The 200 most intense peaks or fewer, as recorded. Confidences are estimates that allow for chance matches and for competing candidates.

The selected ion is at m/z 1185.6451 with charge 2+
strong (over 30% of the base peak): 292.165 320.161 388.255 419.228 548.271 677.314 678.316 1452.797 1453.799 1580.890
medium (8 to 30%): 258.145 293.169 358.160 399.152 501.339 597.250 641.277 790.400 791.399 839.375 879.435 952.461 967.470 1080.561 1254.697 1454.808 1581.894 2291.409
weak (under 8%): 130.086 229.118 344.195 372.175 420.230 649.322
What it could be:
  (cam)-VYVEELKPTPEGDLEILLQK, 40%
  none of these, 60%
Observed mass: 2369.276 Da
Peaks accounted for: 677.31: b5, 1452.80: y13, 1453.80: y13 iso1, 292.17: a2, 419.23: b3, 320.16: b2, 548.27: b4, 678.32: b5 iso1, 1580.89: y14, 388.26: y3, 1581.89: y14 iso1, 358.16: internal VEE, 790.40: b6, 1454.81: y13 iso2, 501.34: y4, 1254.70: y11, 258.15: y2-NH3, 399.15: internal PEGD, 791.40: b6 iso1, 293.17: a2 iso1, 597.25: internal PTPEGD, 641.28: internal PEGDLE, 372.18: internal EEL, 649.32: a5, 229.12: internal VE, 420.23: b3 iso1, 130.09: y1-NH3

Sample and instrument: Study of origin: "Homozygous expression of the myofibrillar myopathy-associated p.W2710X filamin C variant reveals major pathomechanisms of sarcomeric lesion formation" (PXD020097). Derived from Mus musculus. Sample conditions: material: soleus muscle fiber sarcoplasm, laser-microdissected; extract: tryptic digest. The protease used was trypsin. Instrument used: Q Exactive.